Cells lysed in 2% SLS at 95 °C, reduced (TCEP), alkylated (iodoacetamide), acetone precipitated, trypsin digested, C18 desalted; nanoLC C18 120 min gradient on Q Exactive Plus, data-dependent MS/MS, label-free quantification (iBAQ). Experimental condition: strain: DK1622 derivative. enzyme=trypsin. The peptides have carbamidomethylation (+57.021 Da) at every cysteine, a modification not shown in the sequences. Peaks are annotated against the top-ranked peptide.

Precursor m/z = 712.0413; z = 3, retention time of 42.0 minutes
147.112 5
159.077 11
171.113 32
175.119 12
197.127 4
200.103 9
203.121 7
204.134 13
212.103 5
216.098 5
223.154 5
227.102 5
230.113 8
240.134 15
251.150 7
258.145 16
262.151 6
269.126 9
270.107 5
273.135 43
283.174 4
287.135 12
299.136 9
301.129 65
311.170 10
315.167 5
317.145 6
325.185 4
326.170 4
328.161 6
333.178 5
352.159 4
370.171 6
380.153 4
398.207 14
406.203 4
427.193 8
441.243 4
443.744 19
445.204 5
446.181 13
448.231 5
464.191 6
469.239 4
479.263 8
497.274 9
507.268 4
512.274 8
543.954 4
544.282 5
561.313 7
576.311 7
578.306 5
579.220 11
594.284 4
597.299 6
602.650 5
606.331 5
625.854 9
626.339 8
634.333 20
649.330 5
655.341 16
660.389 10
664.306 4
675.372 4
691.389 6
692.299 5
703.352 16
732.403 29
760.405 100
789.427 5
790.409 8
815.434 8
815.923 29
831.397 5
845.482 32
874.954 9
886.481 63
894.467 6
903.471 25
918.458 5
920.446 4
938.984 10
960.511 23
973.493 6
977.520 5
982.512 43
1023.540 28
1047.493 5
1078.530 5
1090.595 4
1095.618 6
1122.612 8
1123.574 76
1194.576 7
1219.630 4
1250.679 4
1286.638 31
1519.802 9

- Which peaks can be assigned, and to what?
  y1 +R: 175.119
y4 +AAM: 448.231
y5 +L: 561.313
y6 +V: 660.389
y7 +E: 789.427
y8 +P: 886.481
y8(2+): 443.744
y9 +H: 1023.540
y9(2+): 512.274
y10 +V: 1122.612
y11(2+) +K: 625.854
y14 +PGD: 1519.802
y14(2+): 760.405
y16(2+) +TQ: 874.954
y17(2+) +G: 903.471
y18(2+) +A: 938.984
y19(2+) +S: 982.512
y19(3+): 655.341
b2 +AV: 171.113
b3 +S: 258.145
y15-H2O(2+): 815.434
y15-NH3(2+): 815.923
y17-H2O(2+): 894.467
y19-H2O(2+): 973.493
b3-H2O: 240.134
b4-H2O: 311.170
b6-H2O: 469.239
b7-H2O: 597.299
int(SA): 159.077
int(TQ-H2O): 212.103
int(SAG): 216.098
int(PE): 227.102
int(TQ): 230.113
int(GTQ-H2O): 269.126
int(PGD): 270.107
int(GTQ): 287.135
int(VSAG): 315.167
int(SAGT): 317.145
int(PEV): 326.170
int(PGDKV): 497.274
int(PGDKVH): 634.333

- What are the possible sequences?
  1. AVSAGTQPGDKVHPEVLAAMR 0.99
Likely co-fragmented peptide: HYYDIGVAVSGSR (2+), giving y2 262.151, b2 301.129, y4 406.203, b3 464.191, y6 576.311, b4 579.220, b5 692.299, y8 732.403, y9 845.482, y10 960.511, y11 1123.574, y12 1286.638